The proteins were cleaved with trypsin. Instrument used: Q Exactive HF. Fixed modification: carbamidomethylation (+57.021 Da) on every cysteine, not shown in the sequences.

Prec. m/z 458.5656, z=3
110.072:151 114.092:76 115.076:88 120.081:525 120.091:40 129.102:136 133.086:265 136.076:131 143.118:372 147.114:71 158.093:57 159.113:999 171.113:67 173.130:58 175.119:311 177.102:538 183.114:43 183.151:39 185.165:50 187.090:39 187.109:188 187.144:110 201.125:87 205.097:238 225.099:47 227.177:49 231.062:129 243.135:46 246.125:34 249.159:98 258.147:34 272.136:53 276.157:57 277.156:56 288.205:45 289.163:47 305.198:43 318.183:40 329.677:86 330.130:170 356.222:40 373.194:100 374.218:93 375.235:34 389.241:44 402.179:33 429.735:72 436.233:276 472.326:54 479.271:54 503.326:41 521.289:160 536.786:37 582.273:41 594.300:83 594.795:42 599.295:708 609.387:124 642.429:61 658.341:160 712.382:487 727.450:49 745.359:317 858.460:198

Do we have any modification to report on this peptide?
None to report.

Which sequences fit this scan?
SVDDVLSHFAQR [99%]

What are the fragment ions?
110.072 is H immonium; 120.081 is F immonium; 158.093 is y1-NH3; 159.113 is a2; 175.119 is y1; 187.109 is b2; 329.677 is y5++; 330.130 is int. VDD; 373.194 is y6++; 374.218 is y3; 429.735 is y7++; 479.271 is y8++; 521.289 is y4; 536.786 is y9++; 594.300 is y10++; 658.341 is y5; 858.460 is y7

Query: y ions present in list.
y1, y3, y4, y5, y6, y7, y8, y9 and y10.

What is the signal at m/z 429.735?
The m/z 429.735 peak is y7++, meaning the last 7 residues (LSHFAQR), charge 2+.

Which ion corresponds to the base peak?
The ion at m/z 159.113 is a2, corresponding to the first 2 residues (SV), charge 1+, minus CO.